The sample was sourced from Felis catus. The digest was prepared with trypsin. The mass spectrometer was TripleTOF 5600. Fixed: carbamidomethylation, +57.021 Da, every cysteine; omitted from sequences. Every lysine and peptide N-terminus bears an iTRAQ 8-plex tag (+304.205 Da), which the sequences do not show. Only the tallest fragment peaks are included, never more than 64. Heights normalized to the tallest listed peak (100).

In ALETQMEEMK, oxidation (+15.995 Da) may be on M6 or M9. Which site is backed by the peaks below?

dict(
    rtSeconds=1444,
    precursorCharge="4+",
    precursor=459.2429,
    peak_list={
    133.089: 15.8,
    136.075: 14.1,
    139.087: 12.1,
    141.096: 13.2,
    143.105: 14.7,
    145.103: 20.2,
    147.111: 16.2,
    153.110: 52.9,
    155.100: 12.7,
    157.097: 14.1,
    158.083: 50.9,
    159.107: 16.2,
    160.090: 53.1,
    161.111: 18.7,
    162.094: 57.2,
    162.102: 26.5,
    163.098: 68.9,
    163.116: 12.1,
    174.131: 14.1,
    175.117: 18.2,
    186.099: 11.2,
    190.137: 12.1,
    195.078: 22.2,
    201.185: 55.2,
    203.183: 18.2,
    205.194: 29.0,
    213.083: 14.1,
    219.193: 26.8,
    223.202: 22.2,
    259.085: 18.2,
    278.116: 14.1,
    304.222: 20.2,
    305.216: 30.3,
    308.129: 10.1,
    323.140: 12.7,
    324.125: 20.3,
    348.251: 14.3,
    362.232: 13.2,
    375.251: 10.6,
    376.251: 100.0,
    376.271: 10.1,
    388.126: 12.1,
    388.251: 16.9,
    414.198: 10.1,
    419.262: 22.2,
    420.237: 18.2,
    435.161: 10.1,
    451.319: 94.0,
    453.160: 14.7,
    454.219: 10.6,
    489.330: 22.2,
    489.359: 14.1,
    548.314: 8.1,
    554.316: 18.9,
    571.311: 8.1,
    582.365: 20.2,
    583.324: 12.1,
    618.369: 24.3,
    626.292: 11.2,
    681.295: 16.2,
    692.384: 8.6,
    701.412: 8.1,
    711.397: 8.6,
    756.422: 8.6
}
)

M6 fits y2 at 582.365 and y3 at 711.397; the alternative, M9, fails to. M6 is the site: ALETQM[+15.9949]EEMK.

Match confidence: firm
Peak assignments:
| m/z | ion |
|---|---|
| 348.251 | a1 |
| 376.251 | b1 |
| 451.319 | y1 |
| 489.330 | b2 |
| 582.365 | y2 |
| 618.369 | b3 |
| 701.412 | b4-H2O |
| 711.397 | y3 |